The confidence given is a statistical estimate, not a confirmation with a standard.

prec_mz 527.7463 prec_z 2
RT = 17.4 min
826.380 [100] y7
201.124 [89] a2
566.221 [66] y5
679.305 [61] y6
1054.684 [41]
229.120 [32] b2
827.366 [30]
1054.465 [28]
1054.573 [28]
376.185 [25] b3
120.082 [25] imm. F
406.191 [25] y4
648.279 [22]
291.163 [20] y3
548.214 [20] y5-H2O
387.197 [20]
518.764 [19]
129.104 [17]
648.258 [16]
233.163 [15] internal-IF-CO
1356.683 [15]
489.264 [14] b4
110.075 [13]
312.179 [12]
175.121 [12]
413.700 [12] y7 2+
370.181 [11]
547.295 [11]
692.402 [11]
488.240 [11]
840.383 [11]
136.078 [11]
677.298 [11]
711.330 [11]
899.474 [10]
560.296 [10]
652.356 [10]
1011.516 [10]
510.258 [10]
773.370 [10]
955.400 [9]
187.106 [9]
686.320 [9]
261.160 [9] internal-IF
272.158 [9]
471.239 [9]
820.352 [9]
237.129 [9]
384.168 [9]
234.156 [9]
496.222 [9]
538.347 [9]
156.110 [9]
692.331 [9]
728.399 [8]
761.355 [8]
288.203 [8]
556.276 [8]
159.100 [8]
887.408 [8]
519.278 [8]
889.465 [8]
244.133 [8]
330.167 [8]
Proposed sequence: DIFIC[Carbamidomethyl]DGSK
Estimated confidence: 0.99
Elemental formula: C45H71N11O16S; Mass error: -1.9 ppm; Bonds covered: 5 of 8; Protein: phosphoenolpyruvate carboxykinase (GTP) (TcWFU_004686, A0ABR4Q7W2); Neutral mass: 1053.478 Da; Order taken from the database: D1-I2, G7-K9

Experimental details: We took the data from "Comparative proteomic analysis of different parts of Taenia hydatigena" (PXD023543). The specimen is from Taenia hydatigena. Proteolytic enzyme: trypsin. Instrument | TripleTOF 5600.